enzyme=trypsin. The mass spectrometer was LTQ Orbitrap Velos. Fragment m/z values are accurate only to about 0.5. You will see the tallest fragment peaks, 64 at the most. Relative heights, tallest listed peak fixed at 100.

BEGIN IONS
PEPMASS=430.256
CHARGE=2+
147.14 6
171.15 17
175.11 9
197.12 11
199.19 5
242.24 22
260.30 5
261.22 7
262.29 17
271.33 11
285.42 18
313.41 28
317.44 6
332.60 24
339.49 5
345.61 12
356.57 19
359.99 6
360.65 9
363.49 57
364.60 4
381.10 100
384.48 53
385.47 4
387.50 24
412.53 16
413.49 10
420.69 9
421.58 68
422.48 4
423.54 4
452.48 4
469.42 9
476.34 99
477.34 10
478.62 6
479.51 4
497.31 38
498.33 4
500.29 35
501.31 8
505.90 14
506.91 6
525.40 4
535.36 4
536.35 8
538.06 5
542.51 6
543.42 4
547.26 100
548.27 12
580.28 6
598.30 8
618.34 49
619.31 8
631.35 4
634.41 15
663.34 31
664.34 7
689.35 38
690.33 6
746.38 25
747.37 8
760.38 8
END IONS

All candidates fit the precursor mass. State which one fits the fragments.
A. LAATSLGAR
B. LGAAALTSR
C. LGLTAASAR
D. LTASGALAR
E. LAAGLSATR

B. Count of matched b and y ions: 2 for A, 15 for B, 6 for C, 3 for D and 4 for E.

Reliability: probable
Annotation: b2 at 171.15; y1 at 175.11; b3 at 242.24; y2 at 262.29; b4 at 313.41; y3 at 363.49; y3 M+1 at 364.60; b5 at 384.48; b5 M+1 at 385.47; parent-H2O^2+ at 421.58; y4 at 476.34; y4 M+1 at 477.34; b6 at 497.31; b6 M+1 at 498.33; y5 at 547.26; y5 M+1 at 548.27; b7-H2O at 580.28; b7 at 598.30; y6 at 618.34; y6 M+1 at 619.31; y7 at 689.35; y7 M+1 at 690.33; y8 at 746.38; y8 M+1 at 747.37